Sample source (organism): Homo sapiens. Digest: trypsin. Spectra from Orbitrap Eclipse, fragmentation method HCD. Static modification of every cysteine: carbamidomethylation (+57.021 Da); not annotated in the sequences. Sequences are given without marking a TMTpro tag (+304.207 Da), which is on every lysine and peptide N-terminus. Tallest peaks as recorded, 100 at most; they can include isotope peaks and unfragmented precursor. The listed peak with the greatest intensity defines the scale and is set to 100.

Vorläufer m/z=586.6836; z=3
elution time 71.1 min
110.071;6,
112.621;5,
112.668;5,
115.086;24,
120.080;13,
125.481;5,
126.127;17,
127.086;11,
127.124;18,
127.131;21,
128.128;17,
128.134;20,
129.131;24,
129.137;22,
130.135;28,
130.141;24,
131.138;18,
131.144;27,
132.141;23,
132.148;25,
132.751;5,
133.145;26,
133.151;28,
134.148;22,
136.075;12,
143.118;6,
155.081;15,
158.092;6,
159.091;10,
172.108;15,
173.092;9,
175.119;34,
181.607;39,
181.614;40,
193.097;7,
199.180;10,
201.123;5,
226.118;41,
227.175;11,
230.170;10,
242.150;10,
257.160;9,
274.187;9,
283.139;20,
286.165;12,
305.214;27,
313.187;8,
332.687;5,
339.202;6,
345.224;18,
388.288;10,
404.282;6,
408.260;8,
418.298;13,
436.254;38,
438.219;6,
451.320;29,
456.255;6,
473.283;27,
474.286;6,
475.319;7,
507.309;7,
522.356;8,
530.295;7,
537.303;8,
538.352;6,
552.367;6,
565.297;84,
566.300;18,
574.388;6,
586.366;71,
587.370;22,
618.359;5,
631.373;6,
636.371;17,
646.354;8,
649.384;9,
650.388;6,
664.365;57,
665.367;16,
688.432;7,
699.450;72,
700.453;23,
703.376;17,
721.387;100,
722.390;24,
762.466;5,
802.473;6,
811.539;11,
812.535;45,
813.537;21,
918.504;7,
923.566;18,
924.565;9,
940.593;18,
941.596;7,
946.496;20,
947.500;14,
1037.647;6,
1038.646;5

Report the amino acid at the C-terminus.
Residue: arginine (R).

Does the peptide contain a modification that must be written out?
Nope.

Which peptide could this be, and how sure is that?
  MEVGPQLLLQAVR - very high, 99%

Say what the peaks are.
  175.119 y1
  274.187 y2
  345.224 y3
  473.283 y4
  699.450 y6
  812.535 y7
  940.593 y8
  1037.647 y9
  436.254 b1
  565.297 b2
  664.365 b3
  721.387 b4
  946.496 b6
  158.092 y1-NH3
  257.160 y2-NH3
  456.255 y4-NH3
  923.566 y8-NH3
  646.354 b3-H2O
  703.376 b4-H2O
  408.260 a1
  537.303 a2
  636.371 a3
  918.504 a6
  127.086 GP-CO internal
  155.081 GP internal
  199.180 LL-CO internal
  226.118 PQ internal
  227.175 LL internal
  242.150 QL internal
  283.139 GPQ internal
  313.187 LQA internal
  339.202 PQL internal
  305.214 intact tag
  126.127 tag reporter
  127.124 tag reporter
  127.131 tag reporter
  128.128 tag reporter
  128.134 tag reporter
  129.131 tag reporter
  129.137 tag reporter
  130.135 tag reporter
  130.141 tag reporter
  131.138 tag reporter
  131.144 tag reporter
  132.141 tag reporter
  132.148 tag reporter
  133.145 tag reporter
  133.151 tag reporter
  134.148 tag reporter
  474.286 y4 13C
  566.300 b2 13C
  665.367 b3 13C
  700.453 y6 13C
  722.390 b4 13C
  813.537 y7 13C
  924.565 y8-NH3 13C
  941.596 y8 13C
  947.500 b6 13C
  1038.646 y9 13C

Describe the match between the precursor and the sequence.
The mass error is +5.4 ppm, as the calculated m/z is 586.6804.

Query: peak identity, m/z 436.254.
It is b1 at m/z 436.254: the first residue (M), charge 1+.

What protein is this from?
Structure-specific endonuclease subunit SLX4 (SLX4, Q8IY92), residues 360 to 372.

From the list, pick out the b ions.
b1, b2, b3, b4 and b6.